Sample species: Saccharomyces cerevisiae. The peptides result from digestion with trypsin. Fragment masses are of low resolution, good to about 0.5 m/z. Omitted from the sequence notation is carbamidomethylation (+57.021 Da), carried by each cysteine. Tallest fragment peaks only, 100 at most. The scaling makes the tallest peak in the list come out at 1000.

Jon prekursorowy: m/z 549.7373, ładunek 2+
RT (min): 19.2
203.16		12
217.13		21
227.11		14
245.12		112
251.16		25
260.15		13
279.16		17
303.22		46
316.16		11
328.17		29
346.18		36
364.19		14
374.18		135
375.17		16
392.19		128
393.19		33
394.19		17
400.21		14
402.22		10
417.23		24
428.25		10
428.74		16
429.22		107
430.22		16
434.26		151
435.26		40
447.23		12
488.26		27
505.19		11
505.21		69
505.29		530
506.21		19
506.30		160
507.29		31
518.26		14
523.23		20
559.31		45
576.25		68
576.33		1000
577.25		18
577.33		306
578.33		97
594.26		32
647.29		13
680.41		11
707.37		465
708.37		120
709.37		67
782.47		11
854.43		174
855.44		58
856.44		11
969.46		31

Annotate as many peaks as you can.
a2 217.13 | b2 245.12 | y2 303.22 | b3-H2O 374.18 | b3-H2O M+1 375.17 | b3 392.19 | b3 M+1 393.19 | y3-NH3 417.23 | y3 434.26 | y3 M+1 435.26 | y4-NH3 488.26 | y4 505.29 | y4 M+1 506.21 | b4 523.23 | y5-NH3 559.31 | y5 576.33 | y5 M+1 577.25 | b5 594.26 | y6 707.37 | y6 M+1 708.37 | y7 854.43 | y7 M+1 855.44 | y8 969.46

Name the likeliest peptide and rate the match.
EDFMAAMQR (confident, 99%)